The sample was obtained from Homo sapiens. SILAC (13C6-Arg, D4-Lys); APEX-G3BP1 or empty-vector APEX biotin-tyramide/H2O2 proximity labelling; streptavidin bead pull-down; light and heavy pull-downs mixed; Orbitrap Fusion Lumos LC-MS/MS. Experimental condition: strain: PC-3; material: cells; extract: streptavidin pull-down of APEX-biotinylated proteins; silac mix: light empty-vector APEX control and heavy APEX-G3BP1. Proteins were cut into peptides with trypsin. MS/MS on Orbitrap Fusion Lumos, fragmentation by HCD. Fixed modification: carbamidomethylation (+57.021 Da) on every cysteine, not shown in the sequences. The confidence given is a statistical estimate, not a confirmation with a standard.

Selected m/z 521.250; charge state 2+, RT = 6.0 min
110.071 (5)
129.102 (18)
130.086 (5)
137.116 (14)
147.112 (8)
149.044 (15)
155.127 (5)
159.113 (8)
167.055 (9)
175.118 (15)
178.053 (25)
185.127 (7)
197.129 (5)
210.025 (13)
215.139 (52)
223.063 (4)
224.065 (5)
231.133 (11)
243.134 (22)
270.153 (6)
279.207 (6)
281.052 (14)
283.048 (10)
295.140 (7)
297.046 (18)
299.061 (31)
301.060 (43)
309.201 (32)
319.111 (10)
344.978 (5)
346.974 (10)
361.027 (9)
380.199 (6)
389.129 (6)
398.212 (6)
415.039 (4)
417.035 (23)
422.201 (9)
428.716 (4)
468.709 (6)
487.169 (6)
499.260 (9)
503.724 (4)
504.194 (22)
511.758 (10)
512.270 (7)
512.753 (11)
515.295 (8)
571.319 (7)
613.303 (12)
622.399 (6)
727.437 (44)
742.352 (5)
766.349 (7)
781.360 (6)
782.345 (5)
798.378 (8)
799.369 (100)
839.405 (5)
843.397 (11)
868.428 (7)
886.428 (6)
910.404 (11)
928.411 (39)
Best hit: LEGENTQDK(+8.01), 99%
Modified residues: a heavy SILAC label on K9
Elemental formula: C35[13C]6H68N10[15N]2O19
Theoretical neutral mass: 1040.4866 Da
Protein: Staphylococcal nuclease domain-containing protein 1 (SND1, Q7KZF4)
Neutral mass: 1040.485 Da
Peak identities:
- y1, 155.127
- y2, 270.153
- y3, 398.212
- y4, 499.260
- y5, 613.303
- y6, 742.352
- y7, 799.369
- y8, 928.411
- b2, 243.134
- y1-H2O, 137.116
- y3-H2O, 380.199
- y7-H2O, 781.360
- y7-NH3, 782.345
- y8-H2O, 910.404
- a2, 215.139